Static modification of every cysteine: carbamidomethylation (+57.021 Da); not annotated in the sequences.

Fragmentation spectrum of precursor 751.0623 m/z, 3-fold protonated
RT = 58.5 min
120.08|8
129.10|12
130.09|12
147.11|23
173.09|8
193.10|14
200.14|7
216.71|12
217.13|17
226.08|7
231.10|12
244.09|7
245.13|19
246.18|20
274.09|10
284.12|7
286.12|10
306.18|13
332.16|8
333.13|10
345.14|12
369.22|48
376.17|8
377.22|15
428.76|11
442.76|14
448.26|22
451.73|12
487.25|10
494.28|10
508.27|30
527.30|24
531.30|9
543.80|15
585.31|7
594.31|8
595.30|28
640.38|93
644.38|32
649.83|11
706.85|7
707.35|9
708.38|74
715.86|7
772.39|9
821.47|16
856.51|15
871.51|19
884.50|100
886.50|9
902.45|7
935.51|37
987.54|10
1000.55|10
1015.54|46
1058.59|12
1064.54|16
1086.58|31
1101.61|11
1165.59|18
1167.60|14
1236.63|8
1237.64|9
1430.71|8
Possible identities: {"IRQELPFMATENIIM[Oxidation]AMVK": "confident, 99%"}
Mods: oxidation on M15
Monoisotopic mass: 2250.1575 Da
Precursor error: +3.4 ppm
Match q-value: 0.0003
Taxon: Homo sapiens
Precursor neutral mass: 2250.165 Da
Residues whose order the peaks leave open: I1-E4
Matched peaks: F immonium at 120.08, y1-H2O at 129.10, y1-NH3 at 130.09, y1 at 147.11, int AT at 173.09, int PF-CO at 217.13, int EN-H2O at 226.08, int TE at 231.10, int EN at 244.09, int PF at 245.13, y2 at 246.18, int IM[Oxidation]A at 332.16, int TEN at 345.14, b6++ at 369.22, int PFM at 376.17, y3 at 377.22, b7++ at 442.76, y4 at 448.26, b8++ at 508.27, b4 at 527.30, y5-CH4SO at 531.30, b9++ at 543.80, b10-H2O++ at 585.31, b10++ at 594.31, y5 at 595.30, b5 at 640.38, y6-CH4SO at 644.38, b11-H2O++ at 649.83, b12-H2O++ at 706.85, b12-NH3++ at 707.35, y6 at 708.38, b12++ at 715.86, y7 at 821.47, a7 at 856.51, y8-CH4SO at 871.51, b7 at 884.50, y8 at 935.51, y9-CH4SO at 1000.55, b8 at 1015.54, a9 at 1058.59, y9 at 1064.54, b9 at 1086.58, y10 at 1165.59, y11 at 1236.63, y11 isotope at 1237.64, b12 at 1430.71

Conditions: The material is from Homo sapiens. The protease used was trypsin. Mass spectrometer Q Exactive, fragmentation HCD.